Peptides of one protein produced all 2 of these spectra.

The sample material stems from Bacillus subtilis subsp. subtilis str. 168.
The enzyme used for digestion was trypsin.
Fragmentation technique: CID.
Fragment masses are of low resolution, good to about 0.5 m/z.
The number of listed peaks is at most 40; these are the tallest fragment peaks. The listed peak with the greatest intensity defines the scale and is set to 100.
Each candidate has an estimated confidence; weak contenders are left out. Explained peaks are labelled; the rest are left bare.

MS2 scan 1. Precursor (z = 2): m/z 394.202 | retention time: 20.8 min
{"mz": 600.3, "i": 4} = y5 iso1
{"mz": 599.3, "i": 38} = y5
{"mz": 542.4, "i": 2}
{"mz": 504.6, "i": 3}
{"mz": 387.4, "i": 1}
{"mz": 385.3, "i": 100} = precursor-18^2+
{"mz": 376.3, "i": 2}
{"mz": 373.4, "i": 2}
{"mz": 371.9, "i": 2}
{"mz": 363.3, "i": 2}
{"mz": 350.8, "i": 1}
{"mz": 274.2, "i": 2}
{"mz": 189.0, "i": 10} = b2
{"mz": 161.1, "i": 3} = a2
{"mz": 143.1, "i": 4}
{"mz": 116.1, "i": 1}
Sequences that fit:
1. STGFFTK - 95%

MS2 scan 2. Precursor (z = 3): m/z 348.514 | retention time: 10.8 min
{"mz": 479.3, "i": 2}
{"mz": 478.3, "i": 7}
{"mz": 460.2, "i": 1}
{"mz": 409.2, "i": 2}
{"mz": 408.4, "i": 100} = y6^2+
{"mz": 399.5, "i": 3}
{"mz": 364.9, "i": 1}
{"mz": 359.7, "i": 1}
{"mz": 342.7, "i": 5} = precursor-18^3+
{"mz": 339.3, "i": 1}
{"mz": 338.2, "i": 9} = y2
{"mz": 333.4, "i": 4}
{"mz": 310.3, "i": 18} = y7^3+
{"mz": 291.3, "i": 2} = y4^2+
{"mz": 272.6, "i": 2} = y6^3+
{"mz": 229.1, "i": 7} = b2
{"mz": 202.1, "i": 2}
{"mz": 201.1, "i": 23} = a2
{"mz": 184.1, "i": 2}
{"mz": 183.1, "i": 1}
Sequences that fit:
1. DLPHKDYR - 98%

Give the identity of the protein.
Glyceraldehyde-3-phosphate dehydrogenase 1 (gapA, P09124).

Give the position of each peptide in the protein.
STGFFTK (96-102), DLPHKDYR (189-196).

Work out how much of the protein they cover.
4% coverage, from 15 of 335 residues.